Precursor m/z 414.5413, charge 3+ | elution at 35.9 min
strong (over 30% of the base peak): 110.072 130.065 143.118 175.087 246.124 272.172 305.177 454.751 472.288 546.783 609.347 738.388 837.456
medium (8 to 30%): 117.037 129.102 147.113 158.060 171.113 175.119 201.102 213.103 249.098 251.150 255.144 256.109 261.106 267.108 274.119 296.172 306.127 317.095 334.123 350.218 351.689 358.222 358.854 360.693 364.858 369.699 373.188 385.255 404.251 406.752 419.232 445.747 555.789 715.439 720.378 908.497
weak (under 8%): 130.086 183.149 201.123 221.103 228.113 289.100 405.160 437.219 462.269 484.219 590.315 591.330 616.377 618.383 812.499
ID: M[Oxidation]WAVEHSLPR 98%
Formula: C55H84N16O15S | Monoisotopic mass: 1240.6023 Da | Cleavages seen: 8 of 9 | Neutral mass: 1240.602 Da | Order not fixed by the main ion series: M1-W2
Annotated peaks: [(472.288, "y4+"), (738.388, "y6+"), (609.347, "y5+"), (454.751, "y8++"), (305.177, "y5++"), (837.456, "y7+"), (110.072, "immonium H"), (143.118, "internal-AV-CO"), (272.172, "y2+"), (360.693, "y6-H2O++"), (306.127, "a2+"), (385.255, "y3+"), (369.699, "y6++"), (175.119, "y1+"), (255.144, "y2-NH3+"), (419.232, "y7++"), (296.172, "y5-H2O++"), (267.108, "internal-EH"), (445.747, "y8-H2O++"), (171.113, "internal-AV"), (908.497, "y8+"), (720.378, "y6-H2O+"), (249.098, "internal-EH-H2O"), (334.123, "b2+"), (405.160, "b3+"), (201.123, "internal-SL")]

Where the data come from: Organism of origin: Homo sapiens. Enzymatic digestion was performed using trypsin. The fragments were produced by HCD.